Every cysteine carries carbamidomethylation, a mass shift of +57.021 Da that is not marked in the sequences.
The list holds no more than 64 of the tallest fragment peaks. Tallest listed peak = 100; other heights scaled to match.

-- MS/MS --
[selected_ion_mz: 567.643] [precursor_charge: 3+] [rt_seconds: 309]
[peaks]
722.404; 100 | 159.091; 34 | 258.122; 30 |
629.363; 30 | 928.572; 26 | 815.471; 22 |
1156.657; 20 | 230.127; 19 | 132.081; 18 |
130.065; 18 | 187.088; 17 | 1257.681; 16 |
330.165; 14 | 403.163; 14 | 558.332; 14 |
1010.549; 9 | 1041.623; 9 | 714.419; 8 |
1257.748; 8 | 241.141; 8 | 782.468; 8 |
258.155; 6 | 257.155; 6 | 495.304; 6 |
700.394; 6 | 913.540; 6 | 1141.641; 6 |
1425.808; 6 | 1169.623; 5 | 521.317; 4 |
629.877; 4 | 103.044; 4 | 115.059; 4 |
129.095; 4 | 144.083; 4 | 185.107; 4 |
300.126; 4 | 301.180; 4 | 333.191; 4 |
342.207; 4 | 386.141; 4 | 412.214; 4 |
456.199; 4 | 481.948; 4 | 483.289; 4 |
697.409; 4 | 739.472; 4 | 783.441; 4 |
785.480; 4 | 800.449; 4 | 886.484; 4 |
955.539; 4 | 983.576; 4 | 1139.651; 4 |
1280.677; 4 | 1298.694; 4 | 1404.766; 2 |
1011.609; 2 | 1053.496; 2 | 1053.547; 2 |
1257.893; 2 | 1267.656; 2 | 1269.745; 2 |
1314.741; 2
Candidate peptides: {"AWWTDLLTRPSVQK": "99%"}
Modifications: none
Calculated monoisotopic mass: 1699.9046 Da
Share of listed intensity explained: 58%
Cleavages seen: 8 of 13
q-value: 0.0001
Measured neutral mass: 1699.907 Da
Ions assigned:
- 159.091: imm W
- 230.127: a2
- 258.122: b2
- 258.155: internal TR
- 330.165: internal TDL
- 412.214: internal PSVQ
- 521.317: y9++
- 558.332: y5
- 629.363: y11++
- 697.409: y6-NH3
- 714.419: y6
- 722.404: y12++
- 815.471: y7
- 928.572: y8
- 1041.623: y9
- 1139.651: y10-NH3
- 1156.657: y10
- 1425.808: y12-H2O

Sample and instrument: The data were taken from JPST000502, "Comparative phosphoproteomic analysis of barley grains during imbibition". Conditions of this sample: organism: Hordeum vulgare; strain: Golden Promise; material: embryo; extract: phosphopeptide enrichment (HAMMOC, titania). Digest: trypsin. MS instrument: TripleTOF 5600.